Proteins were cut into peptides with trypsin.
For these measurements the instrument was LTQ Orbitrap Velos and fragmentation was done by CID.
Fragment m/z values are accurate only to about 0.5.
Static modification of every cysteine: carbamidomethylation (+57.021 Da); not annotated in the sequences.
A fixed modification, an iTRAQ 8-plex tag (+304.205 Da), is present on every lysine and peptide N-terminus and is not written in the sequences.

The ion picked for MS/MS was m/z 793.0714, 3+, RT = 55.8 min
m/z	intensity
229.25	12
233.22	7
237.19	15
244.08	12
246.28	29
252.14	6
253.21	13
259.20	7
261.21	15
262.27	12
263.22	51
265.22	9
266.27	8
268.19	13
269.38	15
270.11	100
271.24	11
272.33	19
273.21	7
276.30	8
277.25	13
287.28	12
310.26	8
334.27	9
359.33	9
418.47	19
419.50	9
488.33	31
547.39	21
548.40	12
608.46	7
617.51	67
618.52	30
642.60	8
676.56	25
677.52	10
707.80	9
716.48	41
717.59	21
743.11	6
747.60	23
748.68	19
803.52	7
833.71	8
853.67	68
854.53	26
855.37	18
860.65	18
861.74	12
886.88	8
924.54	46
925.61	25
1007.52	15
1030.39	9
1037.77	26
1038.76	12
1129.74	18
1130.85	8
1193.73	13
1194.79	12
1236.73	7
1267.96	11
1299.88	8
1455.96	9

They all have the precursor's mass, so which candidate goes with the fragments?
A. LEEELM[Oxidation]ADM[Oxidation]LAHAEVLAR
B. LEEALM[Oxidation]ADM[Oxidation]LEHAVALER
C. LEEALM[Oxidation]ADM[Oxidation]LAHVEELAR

C, that is, LEEALM[Oxidation]ADM[Oxidation]LAHVEELAR.

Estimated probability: 99%
Matched peaks: 229.25: y2-NH3; 246.28: y2; 359.33: y3; 418.47: b1; 488.33: y4; 547.39: b2; 617.51: y5; 618.52: y5 isotope; 676.56: b3; 677.52: b3 isotope; 716.48: y6; 717.59: y6 isotope; 747.60: b4; 853.67: y7; 854.53: y7 isotope; 860.65: b5; 861.74: b5 isotope; 924.54: y8; 925.61: y8 isotope; 1007.52: b6; 1037.77: y9; 1038.76: y9 isotope; 1193.73: b8; 1194.79: b8 isotope; 1299.88: y11